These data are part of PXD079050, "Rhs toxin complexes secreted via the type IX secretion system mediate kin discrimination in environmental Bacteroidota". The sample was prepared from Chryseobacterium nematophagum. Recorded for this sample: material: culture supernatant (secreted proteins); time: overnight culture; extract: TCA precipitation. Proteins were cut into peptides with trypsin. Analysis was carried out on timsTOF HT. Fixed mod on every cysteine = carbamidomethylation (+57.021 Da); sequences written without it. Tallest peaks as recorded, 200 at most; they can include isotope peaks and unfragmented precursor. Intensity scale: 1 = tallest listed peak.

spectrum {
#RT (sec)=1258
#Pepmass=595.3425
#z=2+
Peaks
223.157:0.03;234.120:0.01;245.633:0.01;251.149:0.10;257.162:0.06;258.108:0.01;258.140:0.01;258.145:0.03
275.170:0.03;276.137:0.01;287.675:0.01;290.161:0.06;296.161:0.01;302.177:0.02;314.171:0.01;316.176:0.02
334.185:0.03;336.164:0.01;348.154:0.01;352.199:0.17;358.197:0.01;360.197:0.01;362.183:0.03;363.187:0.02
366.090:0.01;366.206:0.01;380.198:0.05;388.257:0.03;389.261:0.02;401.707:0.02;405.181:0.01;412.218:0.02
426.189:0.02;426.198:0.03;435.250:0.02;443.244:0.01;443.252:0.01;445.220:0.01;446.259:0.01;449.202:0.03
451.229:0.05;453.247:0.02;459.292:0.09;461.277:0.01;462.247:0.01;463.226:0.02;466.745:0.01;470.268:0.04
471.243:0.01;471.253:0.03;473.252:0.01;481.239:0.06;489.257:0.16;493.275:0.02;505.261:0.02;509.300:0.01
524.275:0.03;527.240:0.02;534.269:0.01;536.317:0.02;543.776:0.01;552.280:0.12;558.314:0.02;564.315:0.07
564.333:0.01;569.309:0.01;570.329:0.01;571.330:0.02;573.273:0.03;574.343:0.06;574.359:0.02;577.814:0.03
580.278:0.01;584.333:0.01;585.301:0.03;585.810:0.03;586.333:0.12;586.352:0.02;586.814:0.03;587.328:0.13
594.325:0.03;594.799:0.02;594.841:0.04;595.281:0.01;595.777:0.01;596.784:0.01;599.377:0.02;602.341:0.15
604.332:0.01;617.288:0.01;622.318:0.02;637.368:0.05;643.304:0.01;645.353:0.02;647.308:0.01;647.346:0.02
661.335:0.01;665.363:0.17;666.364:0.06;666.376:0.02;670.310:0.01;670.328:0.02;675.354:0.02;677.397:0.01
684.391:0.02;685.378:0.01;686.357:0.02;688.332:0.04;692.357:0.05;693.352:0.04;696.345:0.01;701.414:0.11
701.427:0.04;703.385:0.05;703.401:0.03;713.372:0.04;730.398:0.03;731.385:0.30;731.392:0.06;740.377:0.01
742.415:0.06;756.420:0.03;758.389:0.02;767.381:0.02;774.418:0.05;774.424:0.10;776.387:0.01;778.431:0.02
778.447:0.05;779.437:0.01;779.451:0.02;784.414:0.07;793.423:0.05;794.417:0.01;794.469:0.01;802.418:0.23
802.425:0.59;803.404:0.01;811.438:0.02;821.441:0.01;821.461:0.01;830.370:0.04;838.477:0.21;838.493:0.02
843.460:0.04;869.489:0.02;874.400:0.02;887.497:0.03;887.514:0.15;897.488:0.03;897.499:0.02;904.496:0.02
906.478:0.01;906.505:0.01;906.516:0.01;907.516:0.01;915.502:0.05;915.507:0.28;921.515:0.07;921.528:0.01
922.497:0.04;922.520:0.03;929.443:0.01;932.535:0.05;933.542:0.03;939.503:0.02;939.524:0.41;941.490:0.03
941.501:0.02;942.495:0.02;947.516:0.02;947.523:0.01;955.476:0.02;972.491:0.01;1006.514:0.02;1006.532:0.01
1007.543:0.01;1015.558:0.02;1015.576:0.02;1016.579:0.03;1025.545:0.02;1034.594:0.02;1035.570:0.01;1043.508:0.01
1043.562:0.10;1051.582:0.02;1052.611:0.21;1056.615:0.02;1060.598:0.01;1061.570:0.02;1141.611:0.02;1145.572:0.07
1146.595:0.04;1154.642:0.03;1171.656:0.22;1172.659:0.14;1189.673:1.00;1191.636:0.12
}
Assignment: HLTHLEAIQK
Match confidence: high
Also possible: -
Calculated mass: 1188.6615 Da
Precursor mass error: +7.5 ppm
Share of listed intensity explained: 51%
Backbone bonds with an ion: 9 of 9
Precursor neutral mass: 1188.670 Da
Assigned peaks: 275.170 (y2), 388.257 (y3), 459.292 (y4), 701.414 (y6), 838.477 (y7), 939.524 (y8), 470.268 (y8^2), 1052.611 (y9), 251.149 (b2), 352.199 (b3), 489.257 (b4), 602.341 (b5), 731.385 (b6), 802.418 (b7), 401.707 (b7^2), 915.507 (b8), 1043.562 (b9), 257.162 (y2-H2O), 258.145 (y2-NH3), 570.329 (y5-H2O), 684.391 (y6-NH3), 821.461 (y7-NH3), 921.515 (y8-H2O), 922.497 (y8-NH3), 1034.594 (y9-H2O), 1035.570 (y9-NH3), 334.185 (b3-H2O), 471.253 (b4-H2O), 584.333 (b5-H2O), 713.372 (b6-H2O), 784.414 (b7-H2O), 897.499 (b8-H2O), 1025.545 (b9-H2O), 223.157 (a2), 574.343 (a5), 703.385 (a6), 774.424 (a7), 887.514 (a8), 586.333 (parent-H2O^2), 1189.673 (parent), 296.161 (int(LEA-H2O)), 314.171 (int(LEA)), 451.229 (int(HLEA)), 481.239 (int(THLE)), 922.520 (y8-H2O isotope)